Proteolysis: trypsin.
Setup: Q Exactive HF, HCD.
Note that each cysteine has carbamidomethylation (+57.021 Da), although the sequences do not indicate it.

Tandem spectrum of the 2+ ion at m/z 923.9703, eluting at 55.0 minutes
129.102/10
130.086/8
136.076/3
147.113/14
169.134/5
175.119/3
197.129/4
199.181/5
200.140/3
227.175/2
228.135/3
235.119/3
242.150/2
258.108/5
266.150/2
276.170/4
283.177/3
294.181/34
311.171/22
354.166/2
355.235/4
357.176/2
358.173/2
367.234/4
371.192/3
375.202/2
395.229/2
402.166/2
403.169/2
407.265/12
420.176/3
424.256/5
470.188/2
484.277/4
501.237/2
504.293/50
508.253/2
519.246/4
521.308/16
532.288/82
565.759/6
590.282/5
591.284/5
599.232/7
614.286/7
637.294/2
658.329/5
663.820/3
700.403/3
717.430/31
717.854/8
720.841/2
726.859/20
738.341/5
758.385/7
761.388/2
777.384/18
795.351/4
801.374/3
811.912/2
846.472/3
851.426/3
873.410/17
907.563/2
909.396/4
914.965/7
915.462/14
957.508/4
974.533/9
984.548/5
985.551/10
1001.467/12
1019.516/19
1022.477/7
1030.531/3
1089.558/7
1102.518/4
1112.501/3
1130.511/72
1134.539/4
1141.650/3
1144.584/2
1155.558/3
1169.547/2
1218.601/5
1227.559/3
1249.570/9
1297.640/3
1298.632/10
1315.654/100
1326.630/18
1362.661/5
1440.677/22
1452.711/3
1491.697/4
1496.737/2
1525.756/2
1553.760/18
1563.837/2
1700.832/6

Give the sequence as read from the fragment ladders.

The neutral mass calculated from the precursor m/z 923.9703 and charge 2+ is 1845.926 Da.

y-ion series, C-terminus onward, starting at 19.018 (water plus a proton):
y1 147.113: +128.095 = K
y2 294.181: +147.068 = F
y3 407.265: +113.084 = L/I
y4 521.308: +114.043 = N
y6 717.430: +196.122 = a mass that would fit P + V
y7 846.472: +129.042 = E
y8 974.533: +128.061 = Q
y9 1089.558: +115.025 = D
y10 1218.601: +129.043 = E
y11 1315.654: +97.053 = P
y12 1452.711: +137.057 = H
Remainder from the last y ion to MH+: 394.22 = residues not identified by this step

b series | from N-terminus | start H+ (1.007):
b 395.229: +394.222 = residues not identified by this step
b 532.288: +137.059 = H
b 758.385: +226.097 = a mass that would fit E + P
b 873.410: +115.025 = D
b 1001.467: +128.057 = Q
b 1130.511: +129.044 = E
b 1227.559: +97.048 = P
b 1326.630: +99.071 = V
b 1440.677: +114.047 = N
b 1553.760: +113.083 = L/I
b 1700.832: +147.072 = F
Remaining mass between the last b ion and MH+ - H2O: 128.09 = K

Partial sequence: [394.222 Da]HPEDQEPVNLFK. L is written for L/I.

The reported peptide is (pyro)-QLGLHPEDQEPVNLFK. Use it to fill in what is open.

(pyro)-QLGL accounts for the 394.222 gap (calc. 394.222).
Its calculated mass is 1845.926 Da, and the precursor gives 1845.926.

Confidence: 0.99
Fragment ions: y1-H2O+ = 129.102, y1-NH3+ = 130.086, y1+ = 147.113, a2+ = 197.129, internal-NL-CO = 200.140, internal-NL = 228.135, internal-HP = 235.119, internal-QE = 258.108, y2-H2O+ = 276.170, y2+ = 294.181, internal-PVN = 311.171, a4+ = 367.234, internal-NLF = 375.202, b4+ = 395.229, y3+ = 407.265, internal-PVNL = 424.256, internal-PEDQ = 470.188, b9++ = 501.237, a5+ = 504.293, y4+ = 521.308, b5+ = 532.288, b10++ = 565.759, internal-PEDQE = 599.232, b11++ = 614.286, y11++ = 658.329, b12++ = 663.820, y6-NH3+ = 700.403, y6+ = 717.430, y12-H2O++ = 717.854, b13++ = 720.841, y12++ = 726.859, b7+ = 758.385, b14++ = 777.384, y14++ = 811.912, y7+ = 846.472, b8+ = 873.410, precursor-H2O++ = 914.965, precursor-NH3++ = 915.462, y8-NH3+ = 957.508, y8+ = 974.533, b9+ = 1001.467, y9+ = 1089.558, a10+ = 1102.518, b10-H2O+ = 1112.501, b10+ = 1130.511, y10+ = 1218.601, b11+ = 1227.559, y11-H2O+ = 1297.640, y11-NH3+ = 1298.632, y11+ = 1315.654, b12+ = 1326.630, b13+ = 1440.677, y12+ = 1452.711, a14+ = 1525.756, b14+ = 1553.760, b15+ = 1700.832